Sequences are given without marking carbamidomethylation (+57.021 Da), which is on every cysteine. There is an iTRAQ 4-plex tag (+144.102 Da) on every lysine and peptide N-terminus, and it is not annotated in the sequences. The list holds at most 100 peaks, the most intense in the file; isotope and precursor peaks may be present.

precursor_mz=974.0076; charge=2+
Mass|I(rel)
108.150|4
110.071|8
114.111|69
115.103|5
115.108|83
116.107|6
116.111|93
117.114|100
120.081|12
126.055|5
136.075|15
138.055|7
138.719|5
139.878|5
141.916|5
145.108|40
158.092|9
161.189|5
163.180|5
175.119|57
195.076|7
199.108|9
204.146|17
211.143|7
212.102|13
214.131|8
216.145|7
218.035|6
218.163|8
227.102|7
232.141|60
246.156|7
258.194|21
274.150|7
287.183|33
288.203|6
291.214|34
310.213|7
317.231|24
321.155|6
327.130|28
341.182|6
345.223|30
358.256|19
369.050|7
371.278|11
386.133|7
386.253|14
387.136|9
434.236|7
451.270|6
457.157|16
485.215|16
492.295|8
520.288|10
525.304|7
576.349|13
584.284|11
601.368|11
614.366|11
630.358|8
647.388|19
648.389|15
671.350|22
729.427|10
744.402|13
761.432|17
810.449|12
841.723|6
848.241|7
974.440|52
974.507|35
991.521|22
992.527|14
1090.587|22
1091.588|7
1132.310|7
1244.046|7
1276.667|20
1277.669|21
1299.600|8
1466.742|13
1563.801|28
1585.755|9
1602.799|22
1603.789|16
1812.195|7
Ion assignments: y1 175.119, y3 451.270, y5 647.388, y6 761.432, y8 991.521, y9 1090.587, y10 1276.667, y13 1602.799, b1 232.141, b2 345.223, b5 671.350, y1-NH3 158.092, y2-NH3 321.155, y3-NH3 434.236, y5-NH3 630.358, y6-NH3 744.402, y13-NH3 1585.755, a1 204.146, a2 317.231, int. PVL 310.213, int. PND 327.130, imm Y 136.075, whole tag 145.108, reporter 114.111, reporter 115.103, reporter 115.108, reporter 116.107, reporter 116.111, reporter 117.114, y5 iso1 648.389, y8 iso1 992.527, y9 iso1 1091.588, y10 iso1 1277.669, y13 iso1 1603.789
ID: SLPNDWVTENPVLYR
Match probability: 0.99
Could also be: none
Mods: only the fixed ones
Chemical formula: C86[13C]3H135N22[15N]O26
Share of listed intensity explained: 60%
Bonds covered: 9 of 14
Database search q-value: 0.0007
From protein: Coiled-coil domain containing 180 (Ccdc180, J3QNE4)
Location: 90-104
Organism: Mus musculus
Order not shown by the fragments: P3-D5, T8-E9, P11-V12, L13-Y14

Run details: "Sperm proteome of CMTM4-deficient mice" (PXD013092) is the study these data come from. The sample was obtained from Mus musculus. The sample: material: sperm; itraq mix: Cmtm4 knockout and wild type. The digest was prepared with trypsin. Instrument = Q Exactive.